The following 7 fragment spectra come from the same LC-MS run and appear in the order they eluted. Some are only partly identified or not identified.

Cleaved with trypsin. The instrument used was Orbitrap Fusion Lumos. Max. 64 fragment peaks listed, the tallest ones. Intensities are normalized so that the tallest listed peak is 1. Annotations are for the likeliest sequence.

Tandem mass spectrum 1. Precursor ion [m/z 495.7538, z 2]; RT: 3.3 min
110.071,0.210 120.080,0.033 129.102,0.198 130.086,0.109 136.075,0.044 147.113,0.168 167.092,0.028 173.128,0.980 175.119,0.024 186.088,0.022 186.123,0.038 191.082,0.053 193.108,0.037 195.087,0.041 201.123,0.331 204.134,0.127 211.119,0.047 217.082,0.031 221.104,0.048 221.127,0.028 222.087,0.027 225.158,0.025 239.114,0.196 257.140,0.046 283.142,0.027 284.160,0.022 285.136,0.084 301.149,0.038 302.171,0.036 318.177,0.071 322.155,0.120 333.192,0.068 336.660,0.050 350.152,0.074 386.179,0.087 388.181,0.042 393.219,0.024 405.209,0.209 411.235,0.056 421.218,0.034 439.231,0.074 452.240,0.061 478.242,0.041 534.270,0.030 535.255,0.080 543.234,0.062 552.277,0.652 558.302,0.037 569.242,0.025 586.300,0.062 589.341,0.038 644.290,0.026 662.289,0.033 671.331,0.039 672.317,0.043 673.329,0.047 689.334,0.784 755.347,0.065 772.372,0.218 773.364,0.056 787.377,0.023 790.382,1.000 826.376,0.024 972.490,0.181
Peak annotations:
147.113  y1+
204.134  y2+
318.177  y3+
405.209  y4+
552.277  y5+
689.334  y6+
790.382  y7+
452.240  y8++
201.123  b2+
302.171  b3+
439.231  b4+
586.300  b5+
673.329  b6+
787.377  b7+
129.102  y1-H2O+
130.086  y1-NH3+
186.123  y2-H2O+
301.149  y3-NH3+
388.181  y4-NH3+
534.270  y5-H2O+
535.255  y5-NH3+
671.331  y6-H2O+
672.317  y6-NH3+
336.660  y6-NH3++
772.372  y7-H2O+
773.364  y7-NH3+
284.160  b3-H2O+
421.218  b4-H2O+
826.376  b8-H2O+
173.128  a2+
411.235  a4+
558.302  a5+
211.119  internal-TH-CO
221.104  internal-TH-H2O
239.114  internal-TH
257.140  internal-HF-CO
285.136  internal-HF
386.179  internal-THF
110.071  immonium H
120.080  immonium F
Peptide call: SLTHFSNGK (prob. 0.99)

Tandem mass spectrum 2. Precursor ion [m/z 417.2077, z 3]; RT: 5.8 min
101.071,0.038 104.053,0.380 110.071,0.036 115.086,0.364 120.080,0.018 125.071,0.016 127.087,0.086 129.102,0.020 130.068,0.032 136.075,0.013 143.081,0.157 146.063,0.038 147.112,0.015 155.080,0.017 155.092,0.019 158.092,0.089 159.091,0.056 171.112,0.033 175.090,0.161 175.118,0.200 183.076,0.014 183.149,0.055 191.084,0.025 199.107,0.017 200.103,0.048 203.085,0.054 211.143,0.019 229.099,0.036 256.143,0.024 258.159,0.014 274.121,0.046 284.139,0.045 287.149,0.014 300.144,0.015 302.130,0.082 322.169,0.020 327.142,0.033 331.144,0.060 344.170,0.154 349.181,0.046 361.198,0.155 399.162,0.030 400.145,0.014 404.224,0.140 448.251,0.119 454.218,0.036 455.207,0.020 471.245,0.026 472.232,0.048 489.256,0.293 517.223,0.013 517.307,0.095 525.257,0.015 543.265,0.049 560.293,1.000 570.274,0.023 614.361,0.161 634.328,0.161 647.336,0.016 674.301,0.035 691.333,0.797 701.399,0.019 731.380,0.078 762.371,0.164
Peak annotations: none made
Peptide call: unknown

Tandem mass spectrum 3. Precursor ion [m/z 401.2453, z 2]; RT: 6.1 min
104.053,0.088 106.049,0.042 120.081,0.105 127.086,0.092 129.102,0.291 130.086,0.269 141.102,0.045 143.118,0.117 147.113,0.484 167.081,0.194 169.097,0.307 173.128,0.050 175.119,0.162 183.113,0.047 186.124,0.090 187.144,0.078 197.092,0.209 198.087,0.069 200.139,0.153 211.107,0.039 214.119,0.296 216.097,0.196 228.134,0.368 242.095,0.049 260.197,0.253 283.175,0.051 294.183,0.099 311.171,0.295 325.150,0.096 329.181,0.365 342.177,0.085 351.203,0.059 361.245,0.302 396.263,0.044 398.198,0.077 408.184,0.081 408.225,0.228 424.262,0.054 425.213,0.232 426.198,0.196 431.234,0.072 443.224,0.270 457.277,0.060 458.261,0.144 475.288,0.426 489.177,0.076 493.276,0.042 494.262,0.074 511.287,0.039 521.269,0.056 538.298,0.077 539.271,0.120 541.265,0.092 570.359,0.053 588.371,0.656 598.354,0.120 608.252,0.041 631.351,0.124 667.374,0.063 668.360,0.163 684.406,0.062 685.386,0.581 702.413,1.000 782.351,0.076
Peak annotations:
147.113  y1+
260.197  y2+
361.245  y3+
475.288  y4+
588.371  y5+
702.413  y6+
214.119  b2+
129.102  y1-H2O+
130.086  y1-NH3+
457.277  y4-H2O+
458.261  y4-NH3+
570.359  y5-H2O+
684.406  y6-H2O+
685.386  y6-NH3+
197.092  b2-NH3+
186.124  a2+
198.087  internal-NT-H2O
200.139  internal-NL-CO
216.097  internal-NT
228.134  internal-NL
311.171  internal-LNT-H2O
329.181  internal-LNT
342.177  internal-NLN
443.224  internal-NLNT
Peptide call: VNLNTIK (prob. 0.95)

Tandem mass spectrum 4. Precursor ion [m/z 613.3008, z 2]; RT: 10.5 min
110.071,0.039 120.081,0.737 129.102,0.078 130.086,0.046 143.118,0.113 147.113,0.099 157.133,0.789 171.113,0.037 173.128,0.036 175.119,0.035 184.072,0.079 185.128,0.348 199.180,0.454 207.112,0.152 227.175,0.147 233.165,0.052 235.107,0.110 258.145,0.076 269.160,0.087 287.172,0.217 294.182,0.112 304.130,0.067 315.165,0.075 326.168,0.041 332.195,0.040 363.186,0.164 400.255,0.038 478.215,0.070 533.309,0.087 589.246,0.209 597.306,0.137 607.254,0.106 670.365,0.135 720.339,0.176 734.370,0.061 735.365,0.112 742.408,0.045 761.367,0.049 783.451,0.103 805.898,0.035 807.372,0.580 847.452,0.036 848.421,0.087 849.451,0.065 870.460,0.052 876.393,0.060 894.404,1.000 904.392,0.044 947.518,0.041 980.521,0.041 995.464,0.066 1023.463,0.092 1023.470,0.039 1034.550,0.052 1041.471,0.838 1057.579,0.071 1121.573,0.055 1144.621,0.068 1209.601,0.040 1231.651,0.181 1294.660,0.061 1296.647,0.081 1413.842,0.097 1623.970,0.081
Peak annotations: none made
Peptide call: unknown

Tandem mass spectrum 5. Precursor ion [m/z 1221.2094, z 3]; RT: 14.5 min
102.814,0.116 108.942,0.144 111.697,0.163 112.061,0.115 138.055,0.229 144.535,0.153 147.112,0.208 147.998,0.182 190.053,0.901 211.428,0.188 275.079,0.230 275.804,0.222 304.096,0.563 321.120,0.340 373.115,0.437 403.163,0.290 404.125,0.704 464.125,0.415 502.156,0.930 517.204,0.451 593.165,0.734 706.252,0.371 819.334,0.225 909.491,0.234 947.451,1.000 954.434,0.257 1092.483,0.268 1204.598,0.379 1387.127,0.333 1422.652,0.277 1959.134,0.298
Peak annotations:
147.112  y1+
947.451  y8+
1204.598  y10+
190.053  b1+
304.096  b2+
464.125  b3+
593.165  b4+
706.252  b5+
819.334  b6+
275.079  internal-NC(+57.02)
373.115  internal-PDC(+57.02)
403.163  internal-C(+57.02)EL
404.125  internal-NC(+57.02)E
502.156  internal-EPDC(+57.02)
517.204  internal-NC(+57.02)EL
Peptide call: (+42.01)-M(+15.99)NC(+57.02)ELLATC(+57.02)SALGYLEGDTYHKEPDC(+57.02)LESVK (prob. 0.90)

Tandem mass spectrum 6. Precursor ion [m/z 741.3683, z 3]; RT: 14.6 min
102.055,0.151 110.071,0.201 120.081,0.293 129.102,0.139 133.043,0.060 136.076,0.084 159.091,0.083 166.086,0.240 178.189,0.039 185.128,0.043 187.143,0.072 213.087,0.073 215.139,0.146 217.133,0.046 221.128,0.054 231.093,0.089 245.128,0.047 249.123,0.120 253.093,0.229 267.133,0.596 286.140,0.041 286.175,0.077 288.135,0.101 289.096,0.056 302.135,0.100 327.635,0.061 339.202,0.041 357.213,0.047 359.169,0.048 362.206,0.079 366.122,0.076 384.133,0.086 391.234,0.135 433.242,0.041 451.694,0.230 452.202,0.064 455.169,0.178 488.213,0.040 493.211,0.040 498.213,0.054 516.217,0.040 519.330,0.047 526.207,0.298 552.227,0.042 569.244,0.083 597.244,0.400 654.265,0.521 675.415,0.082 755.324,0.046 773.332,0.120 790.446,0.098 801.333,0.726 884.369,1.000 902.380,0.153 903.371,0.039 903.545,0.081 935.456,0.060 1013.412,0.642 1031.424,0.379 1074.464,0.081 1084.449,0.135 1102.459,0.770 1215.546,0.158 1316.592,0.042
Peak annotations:
391.234  y3+
519.330  y4+
675.415  y6+
790.446  y7+
903.545  y8+
569.244  b5+
755.324  b6+
129.102  y1-H2O+
552.227  b5-NH3+
120.081  immonium F
133.043  immonium C(cam)
136.076  immonium Y
159.091  immonium W
Peptide call: NPNGWWYC(+57.02)QILDGVKPFK (prob. 0.90)

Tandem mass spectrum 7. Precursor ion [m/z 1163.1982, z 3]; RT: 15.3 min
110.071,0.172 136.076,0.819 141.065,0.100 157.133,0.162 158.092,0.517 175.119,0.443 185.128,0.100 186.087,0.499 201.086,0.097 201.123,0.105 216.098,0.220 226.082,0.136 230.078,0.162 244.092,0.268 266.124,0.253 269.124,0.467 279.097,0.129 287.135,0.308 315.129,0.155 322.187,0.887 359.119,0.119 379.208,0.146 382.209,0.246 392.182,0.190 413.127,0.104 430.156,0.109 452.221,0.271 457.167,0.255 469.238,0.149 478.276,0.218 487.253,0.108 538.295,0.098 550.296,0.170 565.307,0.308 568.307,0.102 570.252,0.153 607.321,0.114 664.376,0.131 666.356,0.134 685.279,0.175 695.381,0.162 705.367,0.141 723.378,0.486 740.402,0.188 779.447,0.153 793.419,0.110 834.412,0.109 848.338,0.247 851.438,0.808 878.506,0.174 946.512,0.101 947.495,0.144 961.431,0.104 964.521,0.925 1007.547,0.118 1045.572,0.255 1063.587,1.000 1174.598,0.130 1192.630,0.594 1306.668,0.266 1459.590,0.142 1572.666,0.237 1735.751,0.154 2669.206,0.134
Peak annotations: none made
Peptide call: unknown